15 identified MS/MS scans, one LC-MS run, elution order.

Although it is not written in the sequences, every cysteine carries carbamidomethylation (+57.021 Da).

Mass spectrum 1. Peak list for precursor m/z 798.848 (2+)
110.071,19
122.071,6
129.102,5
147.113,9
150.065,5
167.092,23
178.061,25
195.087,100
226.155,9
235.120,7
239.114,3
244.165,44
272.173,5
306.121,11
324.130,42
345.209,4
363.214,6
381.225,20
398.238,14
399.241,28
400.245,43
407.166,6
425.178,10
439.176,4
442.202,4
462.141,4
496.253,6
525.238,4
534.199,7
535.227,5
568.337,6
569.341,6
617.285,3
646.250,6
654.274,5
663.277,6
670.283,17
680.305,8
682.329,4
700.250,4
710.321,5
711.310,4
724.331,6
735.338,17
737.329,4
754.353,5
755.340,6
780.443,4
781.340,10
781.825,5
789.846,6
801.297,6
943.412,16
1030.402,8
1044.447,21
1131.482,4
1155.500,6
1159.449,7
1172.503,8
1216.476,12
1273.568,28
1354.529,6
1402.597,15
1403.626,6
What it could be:
  GHETQTTCWDHPK (0.99)
Formula: C67H97N21O23S
Calculated monoisotopic mass: 1595.6787 Da
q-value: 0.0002
Order not shown by the fragments: G1-H2
Peaks accounted for:
  110.071 Imm-H
  129.102 y1-H2O
  147.113 y1
  167.092 a2
  195.087 b2
  226.155 y2-H2O
  235.120 internal HP
  244.165 y2
  306.121 b3-H2O
  324.130 b3
  363.214 y3-H2O
  381.225 y3
  407.166 b4-H2O
  425.178 b4
  462.141 internal CWD
  496.253 y4
  535.227 b5-H2O
  654.274 b6
  682.329 y5
  737.329 b7-H2O
  755.340 b7
  789.846 precursor-H2O++
  943.412 y7
  1044.447 y8
  1155.500 y9-NH3
  1172.503 y9
  1216.476 b10
  1273.568 y10
  1402.597 y11

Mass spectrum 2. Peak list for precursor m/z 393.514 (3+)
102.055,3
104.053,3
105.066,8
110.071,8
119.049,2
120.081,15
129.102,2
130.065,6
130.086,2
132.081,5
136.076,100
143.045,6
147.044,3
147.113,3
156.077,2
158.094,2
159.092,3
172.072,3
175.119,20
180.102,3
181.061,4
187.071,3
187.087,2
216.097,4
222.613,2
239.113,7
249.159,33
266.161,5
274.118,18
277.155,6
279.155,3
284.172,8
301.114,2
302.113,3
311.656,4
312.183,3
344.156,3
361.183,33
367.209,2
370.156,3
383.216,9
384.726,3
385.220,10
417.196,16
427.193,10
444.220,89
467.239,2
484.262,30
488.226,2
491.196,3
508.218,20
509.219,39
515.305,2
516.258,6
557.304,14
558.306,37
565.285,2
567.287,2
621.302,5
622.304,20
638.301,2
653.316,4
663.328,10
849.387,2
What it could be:
  SQNGEFMTHK (0.90)
Formula: C49H75N15O17S
Calculated monoisotopic mass: 1177.5186 Da
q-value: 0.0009
Order not shown by the fragments: S1-Q2, G4-E5
Peaks accounted for:
  102.055 Imm-E
  104.053 Imm-M
  110.071 Imm-H
  120.081 Imm-F
  129.102 y1-H2O
  130.086 y1-NH3
  147.113 y1
  216.097 b2
  266.161 y2-H2O
  284.172 y2
  367.209 y3-H2O
  385.220 y3
  516.258 y4
  663.328 y5
  849.387 y7

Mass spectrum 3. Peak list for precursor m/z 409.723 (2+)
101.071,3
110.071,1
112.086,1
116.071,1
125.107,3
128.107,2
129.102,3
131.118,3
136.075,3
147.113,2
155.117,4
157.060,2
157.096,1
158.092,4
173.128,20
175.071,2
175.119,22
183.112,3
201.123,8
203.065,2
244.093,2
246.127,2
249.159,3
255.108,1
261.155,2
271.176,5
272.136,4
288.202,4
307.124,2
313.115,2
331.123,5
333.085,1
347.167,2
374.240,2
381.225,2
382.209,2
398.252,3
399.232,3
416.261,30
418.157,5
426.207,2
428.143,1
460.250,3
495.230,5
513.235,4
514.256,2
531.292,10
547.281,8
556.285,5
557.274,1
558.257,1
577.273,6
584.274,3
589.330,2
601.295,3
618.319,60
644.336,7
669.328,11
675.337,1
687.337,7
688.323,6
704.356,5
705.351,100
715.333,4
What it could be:
  LSSDQIR (0.99)
Formula: C33H59N11O13
Calculated monoisotopic mass: 817.4294 Da
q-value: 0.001
Order not shown by the fragments: none
Peaks accounted for:
  101.071 Imm-Q
  112.086 Imm-R-NH3
  157.060 internal SS-H2O
  158.092 y1-NH3
  173.128 a2
  175.071 internal SS
  175.119 y1
  183.112 b2-H2O
  201.123 b2
  203.065 internal SD
  244.093 internal DQ
  271.176 y2-NH3
  288.202 y2
  313.115 internal SDQ-H2O
  331.123 internal SDQ
  398.252 y3-H2O
  399.232 y3-NH3
  416.261 y3
  418.157 internal SSDQ
  514.256 y4-NH3
  531.292 y4
  601.295 y5-NH3
  618.319 y5
  687.337 y6-H2O
  688.323 y6-NH3
  705.351 y6

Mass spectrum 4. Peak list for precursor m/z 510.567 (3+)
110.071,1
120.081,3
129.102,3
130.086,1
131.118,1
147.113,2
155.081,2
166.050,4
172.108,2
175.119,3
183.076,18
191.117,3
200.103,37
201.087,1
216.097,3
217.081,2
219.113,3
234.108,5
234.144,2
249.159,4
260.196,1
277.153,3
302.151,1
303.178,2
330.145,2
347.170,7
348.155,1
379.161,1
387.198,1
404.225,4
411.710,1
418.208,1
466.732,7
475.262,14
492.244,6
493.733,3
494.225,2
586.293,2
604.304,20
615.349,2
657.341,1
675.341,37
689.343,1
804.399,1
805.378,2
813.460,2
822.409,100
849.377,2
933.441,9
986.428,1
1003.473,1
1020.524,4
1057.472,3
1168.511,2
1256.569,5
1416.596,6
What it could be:
  ICAQAHCGAGDELK (0.90)
Formula: C61H100N20O22S2
Calculated monoisotopic mass: 1528.6762 Da
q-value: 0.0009
Order not shown by the fragments: A3-Q4, G8-E12
Peaks accounted for:
  110.071 Imm-H
  129.102 y1-H2O
  130.086 y1-NH3
  147.113 y1
  260.196 y2
  689.343 y7
  849.377 y8
  986.428 y9
  1057.472 y10
  1168.511 y11-NH3
  1256.569 y12
  1416.596 y13

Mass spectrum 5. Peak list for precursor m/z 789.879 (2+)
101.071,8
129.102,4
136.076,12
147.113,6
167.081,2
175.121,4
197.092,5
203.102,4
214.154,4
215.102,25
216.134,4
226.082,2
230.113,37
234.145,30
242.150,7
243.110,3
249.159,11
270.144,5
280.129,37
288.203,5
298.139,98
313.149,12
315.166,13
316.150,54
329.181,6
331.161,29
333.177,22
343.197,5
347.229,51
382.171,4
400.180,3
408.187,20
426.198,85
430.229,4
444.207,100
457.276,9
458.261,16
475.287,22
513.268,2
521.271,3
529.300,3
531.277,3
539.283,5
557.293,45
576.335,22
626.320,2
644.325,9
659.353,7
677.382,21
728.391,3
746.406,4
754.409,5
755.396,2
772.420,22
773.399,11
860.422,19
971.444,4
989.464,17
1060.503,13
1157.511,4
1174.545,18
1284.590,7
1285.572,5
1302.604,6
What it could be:
  LYQNAESNNQELR (0.90)
Formula: C65H103N21O25
Calculated monoisotopic mass: 1577.7434 Da
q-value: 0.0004
Order not shown by the fragments: L1-Y2, N9-E11
Peaks accounted for:
  101.071 Imm-Q
  136.076 Imm-Y
  175.121 y1
  249.159 a2
  288.203 y2
  659.353 y5
  773.399 y6
  860.422 y7
  989.464 y8
  1060.503 y9
  1157.511 y10-NH3
  1174.545 y10
  1284.590 y11-H2O
  1285.572 y11-NH3
  1302.604 y11

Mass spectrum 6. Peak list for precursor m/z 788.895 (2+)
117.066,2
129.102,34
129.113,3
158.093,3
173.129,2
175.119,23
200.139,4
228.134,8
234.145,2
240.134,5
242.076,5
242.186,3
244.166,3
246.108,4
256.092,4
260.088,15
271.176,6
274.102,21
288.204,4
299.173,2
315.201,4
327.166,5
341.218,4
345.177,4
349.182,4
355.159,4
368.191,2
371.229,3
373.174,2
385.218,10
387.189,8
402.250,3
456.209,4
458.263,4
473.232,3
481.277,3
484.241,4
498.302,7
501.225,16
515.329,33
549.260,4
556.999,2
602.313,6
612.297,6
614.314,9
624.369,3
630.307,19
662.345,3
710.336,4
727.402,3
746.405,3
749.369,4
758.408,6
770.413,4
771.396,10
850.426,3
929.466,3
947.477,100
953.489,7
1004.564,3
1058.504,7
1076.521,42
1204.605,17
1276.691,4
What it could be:
  GDSLKEPTSIAESSR (0.99)
Formula: C64H109N19O27
Calculated monoisotopic mass: 1575.7740 Da
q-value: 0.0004
Order not shown by the fragments: G1-S3, A11-E12
Peaks accounted for:
  129.113 Imm-R
  158.093 y1-NH3
  175.119 y1
  242.076 b3-H2O
  242.186 internal LK
  260.088 b3
  345.177 a4
  349.182 y3
  355.159 b4-H2O
  371.229 internal LKE
  373.174 b4
  458.263 internal SLKE
  484.241 b5-NH3
  549.260 y5
  602.313 a6
  612.297 b6-H2O
  630.307 b6
  662.345 y6
  710.336 b7-NH3
  749.369 y7
  850.426 y8
  929.466 y9-H2O
  947.477 y9
  1058.504 y10-H2O
  1076.521 y10
  1204.605 y11

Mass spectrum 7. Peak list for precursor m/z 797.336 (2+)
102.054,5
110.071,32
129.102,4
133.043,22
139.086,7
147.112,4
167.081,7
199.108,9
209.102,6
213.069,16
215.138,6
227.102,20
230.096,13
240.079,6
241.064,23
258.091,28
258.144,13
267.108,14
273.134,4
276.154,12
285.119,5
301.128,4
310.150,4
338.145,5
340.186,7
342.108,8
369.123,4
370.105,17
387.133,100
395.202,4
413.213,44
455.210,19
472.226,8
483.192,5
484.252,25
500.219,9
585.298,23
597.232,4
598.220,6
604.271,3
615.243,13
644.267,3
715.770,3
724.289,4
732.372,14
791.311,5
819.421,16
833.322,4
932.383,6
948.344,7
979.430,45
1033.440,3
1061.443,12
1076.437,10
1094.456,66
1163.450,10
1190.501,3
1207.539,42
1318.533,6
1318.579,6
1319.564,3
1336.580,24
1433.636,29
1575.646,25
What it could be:
  CPELDCSFTAHEK (0.99)
Formula: C66H100N18O24S2
Calculated monoisotopic mass: 1592.6599 Da
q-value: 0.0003
Order not shown by the fragments: C6-S7
Peaks accounted for:
  102.054 Imm-E
  110.071 Imm-H
  129.102 y1-H2O
  133.043 a1
  147.112 y1
  199.108 internal PE-CO
  209.102 internal AH
  227.102 internal PE
  230.096 a2
  240.079 b2-H2O
  258.091 b2
  258.144 y2-H2O
  267.108 internal HE
  276.154 y2
  310.150 internal TAH
  338.145 internal AHE
  340.186 internal PEL
  369.123 b3-H2O
  387.133 b3
  395.202 y3-H2O
  413.213 y3
  455.210 internal PELD
  484.252 y4
  500.219 b4
  585.298 y5
  597.232 b5-H2O
  604.271 y10++
  615.243 b5
  724.289 b12++
  732.372 y6
  979.430 y8
  1076.437 y9-H2O
  1094.456 y9
  1163.450 b10-H2O
  1190.501 y10-NH3
  1207.539 y10
  1318.579 y11-H2O
  1319.564 y11-NH3
  1336.580 y11
  1433.636 y12

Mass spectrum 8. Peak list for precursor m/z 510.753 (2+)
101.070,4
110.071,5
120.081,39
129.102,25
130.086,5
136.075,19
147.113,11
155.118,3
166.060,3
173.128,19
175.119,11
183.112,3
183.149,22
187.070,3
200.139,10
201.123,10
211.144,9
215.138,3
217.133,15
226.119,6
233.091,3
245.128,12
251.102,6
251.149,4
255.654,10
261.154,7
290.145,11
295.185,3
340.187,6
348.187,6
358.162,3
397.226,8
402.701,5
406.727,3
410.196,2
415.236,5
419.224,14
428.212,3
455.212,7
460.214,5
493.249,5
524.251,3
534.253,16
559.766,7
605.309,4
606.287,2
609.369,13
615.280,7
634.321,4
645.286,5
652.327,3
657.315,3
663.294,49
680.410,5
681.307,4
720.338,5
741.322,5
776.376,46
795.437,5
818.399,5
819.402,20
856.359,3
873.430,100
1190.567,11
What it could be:
  FPIEDASNK (0.99)
Formula: C45H69N11O16
Calculated monoisotopic mass: 1019.4924 Da
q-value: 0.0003
Order not shown by the fragments: none
Peaks accounted for:
  120.081 Imm-F
  129.102 y1-H2O
  130.086 y1-NH3
  147.113 y1
  183.149 internal PI-CO
  187.070 internal DA
  211.144 internal PI
  217.133 a2
  245.128 b2
  261.154 y2
  340.187 internal PIE
  348.187 y3
  358.162 internal IED
  419.224 y4
  428.212 y8-H2O++
  455.212 internal PIED
  534.253 y5
  645.286 y6-H2O
  663.294 y6
  776.376 y7
  873.430 y8

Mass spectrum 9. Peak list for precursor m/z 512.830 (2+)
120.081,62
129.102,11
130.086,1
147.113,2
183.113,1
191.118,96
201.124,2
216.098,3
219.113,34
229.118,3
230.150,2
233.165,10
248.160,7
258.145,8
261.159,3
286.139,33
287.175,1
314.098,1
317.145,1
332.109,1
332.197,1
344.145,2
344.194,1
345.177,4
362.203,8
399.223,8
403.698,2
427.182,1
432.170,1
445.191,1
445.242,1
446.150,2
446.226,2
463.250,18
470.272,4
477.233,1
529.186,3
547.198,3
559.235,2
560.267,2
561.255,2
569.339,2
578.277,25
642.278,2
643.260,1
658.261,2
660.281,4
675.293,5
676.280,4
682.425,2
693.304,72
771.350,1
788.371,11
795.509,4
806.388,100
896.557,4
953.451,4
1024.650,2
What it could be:
  KTLLVPTPR (0.90)
Formula: C47H85N13O12
Calculated monoisotopic mass: 1023.6441 Da
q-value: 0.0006
Order not shown by the fragments: P6-R9
Peaks accounted for:
  230.150 b2
  470.272 y4
  569.339 y5
  682.425 y6
  795.509 y7
  896.557 y8
  1024.650 precursor
Another precursor seems to contribute: AFLDDTNTK [z=2] - y1 147.113, b2 219.113, y2 248.160, b3 332.197, y3 362.203, y4 463.250, y5 578.277, y6 693.304, y7 806.388, y8 953.451

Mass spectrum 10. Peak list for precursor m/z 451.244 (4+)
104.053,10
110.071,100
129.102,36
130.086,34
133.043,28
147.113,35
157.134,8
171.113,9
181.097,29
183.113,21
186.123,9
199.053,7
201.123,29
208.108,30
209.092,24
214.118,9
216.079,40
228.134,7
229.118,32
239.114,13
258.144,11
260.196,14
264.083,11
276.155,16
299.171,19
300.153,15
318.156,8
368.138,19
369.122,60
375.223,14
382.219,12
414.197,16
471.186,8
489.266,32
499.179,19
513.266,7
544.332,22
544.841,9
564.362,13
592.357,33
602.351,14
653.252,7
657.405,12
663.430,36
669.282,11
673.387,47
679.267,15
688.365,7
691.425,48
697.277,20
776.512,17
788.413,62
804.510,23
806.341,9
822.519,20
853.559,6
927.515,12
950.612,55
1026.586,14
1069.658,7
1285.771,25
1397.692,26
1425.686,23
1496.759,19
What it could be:
  QPCMPTHPQRPLVLK (0.90)
Formula: C79H132N24O20S2
Calculated monoisotopic mass: 1800.9491 Da
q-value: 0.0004
Order not shown by the fragments: Q1-M4, P5-H7, Q9-V13
Peaks accounted for:
  104.053 Imm-M
  110.071 Imm-H
  129.102 y1-H2O
  130.086 y1-NH3
  133.043 Imm-C(cam)
  147.113 y1
  208.108 b2-H2O
  209.092 b2-NH3
  260.196 y2
  368.138 b3-H2O
  369.122 b3-NH3
  382.219 internal PQR
  499.179 b4-H2O
  592.357 internal PQRPL
  691.425 internal PQRPLV
  697.277 b6-H2O
  853.559 y7
  950.612 y8
  1285.771 y11
  1425.686 b12-H2O

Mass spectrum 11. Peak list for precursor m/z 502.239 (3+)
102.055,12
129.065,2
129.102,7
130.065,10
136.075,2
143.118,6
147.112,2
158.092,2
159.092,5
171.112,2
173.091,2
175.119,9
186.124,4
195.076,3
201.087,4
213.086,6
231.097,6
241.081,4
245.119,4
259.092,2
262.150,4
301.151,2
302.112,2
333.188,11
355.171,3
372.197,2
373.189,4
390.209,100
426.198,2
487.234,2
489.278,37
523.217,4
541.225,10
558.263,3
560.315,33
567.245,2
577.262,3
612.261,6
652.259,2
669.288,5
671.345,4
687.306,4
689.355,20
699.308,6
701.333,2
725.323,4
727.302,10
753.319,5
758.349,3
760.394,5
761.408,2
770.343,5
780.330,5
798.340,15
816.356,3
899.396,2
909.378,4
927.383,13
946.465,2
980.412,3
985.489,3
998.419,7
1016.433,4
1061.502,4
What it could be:
  EEGKDWAEAVGASR (0.99)
Formula: C63H97N19O24
Calculated monoisotopic mass: 1503.6954 Da
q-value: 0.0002
Order not shown by the fragments: G3-K4, D5-W6
Peaks accounted for:
  102.055 a1
  129.065 internal GA
  143.118 internal AV-CO
  158.092 y1-NH3
  159.092 Imm-W
  171.112 internal AV
  173.091 internal AE-CO
  175.119 y1
  186.124 internal GK
  201.087 internal AE
  231.097 a2
  241.081 b2-H2O
  259.092 b2
  262.150 y2
  301.151 internal GKD
  302.112 internal DW
  333.188 y3
  372.197 y4-H2O
  390.209 y4
  426.198 b4-H2O
  489.278 y5
  541.225 b5-H2O
  560.315 y6
  671.345 y7-H2O
  689.355 y7
  727.302 b6-H2O
  760.394 y8
  798.340 b7-H2O
  816.356 b7
  927.383 b8-H2O
  998.419 b9-H2O
  1016.433 b9
  1061.502 y10

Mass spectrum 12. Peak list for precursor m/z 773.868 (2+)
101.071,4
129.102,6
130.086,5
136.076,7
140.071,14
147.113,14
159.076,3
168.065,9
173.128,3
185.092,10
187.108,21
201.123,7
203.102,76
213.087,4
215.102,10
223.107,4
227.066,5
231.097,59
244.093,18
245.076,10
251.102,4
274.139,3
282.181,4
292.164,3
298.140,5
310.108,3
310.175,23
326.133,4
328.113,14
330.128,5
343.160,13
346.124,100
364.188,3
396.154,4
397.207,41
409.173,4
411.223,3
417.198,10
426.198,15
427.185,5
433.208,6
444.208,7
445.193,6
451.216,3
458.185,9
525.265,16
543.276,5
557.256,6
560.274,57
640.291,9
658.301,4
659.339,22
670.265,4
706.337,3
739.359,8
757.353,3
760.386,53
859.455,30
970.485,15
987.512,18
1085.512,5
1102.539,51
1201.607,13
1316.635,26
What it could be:
  TEDVDQVTVYSYK (0.99)
Formula: C68H103N15O26
Calculated monoisotopic mass: 1545.7199 Da
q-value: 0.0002
Order not shown by the fragments: T1-E2
Peaks accounted for:
  101.071 Imm-Q
  129.102 y1-H2O
  130.086 y1-NH3
  136.076 Imm-Y
  147.113 y1
  173.128 internal VT-CO
  187.108 internal DV-CO
  201.123 internal VT
  203.102 a2
  213.087 b2-H2O
  215.102 internal DV
  223.107 internal YS-CO
  227.066 internal ED-H2O
  231.097 b2
  244.093 internal DQ
  245.076 internal ED
  251.102 internal YS
  292.164 y2-H2O
  310.175 y2
  328.113 b3-H2O
  330.128 internal DVD
  343.160 internal VDQ
  346.124 b3
  364.188 internal TVY
  397.207 y3
  417.198 a4
  427.185 b4-H2O
  444.208 internal DQVT
  445.193 b4
  451.216 internal TVYS
  458.185 internal DVDQ
  560.274 y4
  659.339 y5
  670.265 b6-H2O
  760.386 y6
  859.455 y7
  970.485 y8-NH3
  987.512 y8
  1085.512 y9-NH3
  1102.539 y9
  1201.607 y10
  1316.635 y11

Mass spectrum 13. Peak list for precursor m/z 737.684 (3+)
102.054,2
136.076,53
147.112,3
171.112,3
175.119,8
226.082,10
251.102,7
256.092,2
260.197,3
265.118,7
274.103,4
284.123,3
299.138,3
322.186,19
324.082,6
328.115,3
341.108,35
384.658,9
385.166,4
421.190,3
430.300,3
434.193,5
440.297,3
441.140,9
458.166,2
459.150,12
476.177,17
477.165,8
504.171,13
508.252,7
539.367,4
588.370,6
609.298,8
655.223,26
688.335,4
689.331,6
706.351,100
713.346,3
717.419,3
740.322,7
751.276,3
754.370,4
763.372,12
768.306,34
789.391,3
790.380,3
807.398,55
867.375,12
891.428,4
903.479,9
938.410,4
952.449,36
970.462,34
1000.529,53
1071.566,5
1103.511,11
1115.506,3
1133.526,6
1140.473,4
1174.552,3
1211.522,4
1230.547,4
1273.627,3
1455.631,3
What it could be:
  HCDQNLVASDAPGEEGTGILK (0.99)
Formula: C91H147N27O35S
Calculated monoisotopic mass: 2210.0274 Da
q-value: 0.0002
Order not shown by the fragments: H1-N5, S9-D10, G13-E14, G16-T17, G18-I19
Peaks accounted for:
  102.054 Imm-E
  147.112 y1
  256.092 internal ASD-H2O
  260.197 y2
  274.103 internal ASD
  284.123 internal DAP
  328.115 b5++
  384.658 b6++
  430.300 y4
  434.193 b7++
  588.370 y6
  655.223 b5
  717.419 y7
  751.276 b6-NH3
  768.306 b6
  867.375 b7
  903.479 y9
  938.410 b8
  1000.529 y10
  1071.566 y11
  1140.473 b10
  1211.522 b11
  1273.627 y13

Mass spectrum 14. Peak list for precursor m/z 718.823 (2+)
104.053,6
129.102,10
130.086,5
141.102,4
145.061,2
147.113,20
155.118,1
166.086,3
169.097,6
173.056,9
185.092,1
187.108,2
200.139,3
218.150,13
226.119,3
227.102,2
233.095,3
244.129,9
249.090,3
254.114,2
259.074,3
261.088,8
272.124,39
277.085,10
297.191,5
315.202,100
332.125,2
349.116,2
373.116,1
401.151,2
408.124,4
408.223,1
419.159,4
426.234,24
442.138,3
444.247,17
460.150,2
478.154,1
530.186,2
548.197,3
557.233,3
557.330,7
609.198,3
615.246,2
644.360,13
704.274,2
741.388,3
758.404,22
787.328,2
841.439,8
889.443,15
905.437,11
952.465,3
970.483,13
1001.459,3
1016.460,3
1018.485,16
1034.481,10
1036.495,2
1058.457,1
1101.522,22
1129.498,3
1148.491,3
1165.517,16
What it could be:
  DGVM[+15.9949]EMNSIEPAK (0.99)
Formula: C58H97N15O23S2
Calculated monoisotopic mass: 1435.6323 Da
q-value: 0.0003
Order not shown by the fragments: D1-G2
Peaks accounted for:
  104.053 Imm-M
  129.102 y1-H2O
  130.086 y1-NH3
  141.102 internal PA-CO
  145.061 a2
  147.113 y1
  169.097 internal PA
  173.056 b2
  200.139 y2-H2O
  218.150 y2
  227.102 internal EP
  233.095 internal EM-CO
  244.129 a3
  249.090 internal M[+15.9949]E-CO
  254.114 b3-H2O
  259.074 internal M[+15.9949]E-H2O
  261.088 internal EM
  272.124 b3
  277.085 internal M[+15.9949]E
  297.191 y3-H2O
  315.202 y3
  401.151 b4-H2O
  408.124 internal M[+15.9949]EM
  419.159 b4
  426.234 y4-H2O
  444.247 y4
  530.186 b5-H2O
  548.197 b5
  557.330 y5
  615.246 b6-CH4SO
  644.360 y6
  758.404 y7
  889.443 y8
  1001.459 y9-NH3
  1018.485 y9
  1101.522 y10-CH4SO
  1148.491 y10-NH3
  1165.517 y10

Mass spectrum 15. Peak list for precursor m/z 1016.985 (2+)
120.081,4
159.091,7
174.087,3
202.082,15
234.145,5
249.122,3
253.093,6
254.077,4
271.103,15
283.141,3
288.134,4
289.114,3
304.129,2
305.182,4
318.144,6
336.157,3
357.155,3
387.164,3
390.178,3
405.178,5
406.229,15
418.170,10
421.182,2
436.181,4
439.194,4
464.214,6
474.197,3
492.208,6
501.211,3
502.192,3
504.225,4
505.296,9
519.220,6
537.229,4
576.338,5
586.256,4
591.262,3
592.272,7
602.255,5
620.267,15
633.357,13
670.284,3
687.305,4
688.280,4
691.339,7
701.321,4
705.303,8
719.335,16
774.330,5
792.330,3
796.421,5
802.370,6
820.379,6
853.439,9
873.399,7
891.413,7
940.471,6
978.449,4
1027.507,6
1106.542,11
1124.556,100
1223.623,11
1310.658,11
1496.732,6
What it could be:
  NSSFTWSVPSSGYGAVTASK (0.99)
Formula: C90H133N23O31
Calculated monoisotopic mass: 2031.9538 Da
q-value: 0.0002
Order not shown by the fragments: N1-S2, S19-K20
Peaks accounted for:
  120.081 Imm-F
  159.091 Imm-W
  174.087 a2
  202.082 b2
  234.145 y2
  249.122 internal FT
  271.103 b3-H2O
  288.134 internal TW
  289.114 b3
  305.182 y3
  318.144 internal SFT-H2O
  336.157 internal SFT
  406.229 y4
  418.170 b4-H2O
  436.181 b4
  492.208 internal PSSGY
  505.296 y5
  519.220 b5-H2O
  537.229 b5
  576.338 y6
  633.357 y7
  705.303 b6-H2O
  792.330 b7-H2O
  796.421 y8
  853.439 y9
  940.471 y10
  1027.507 y11
  1106.542 y12-H2O
  1124.556 y12
  1223.623 y13
  1310.658 y14
  1496.732 y15

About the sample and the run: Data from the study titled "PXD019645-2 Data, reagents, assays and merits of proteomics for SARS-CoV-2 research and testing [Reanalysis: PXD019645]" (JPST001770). Proteins were cut into peptides with trypsin. Spectrometer: Orbitrap Fusion Lumos.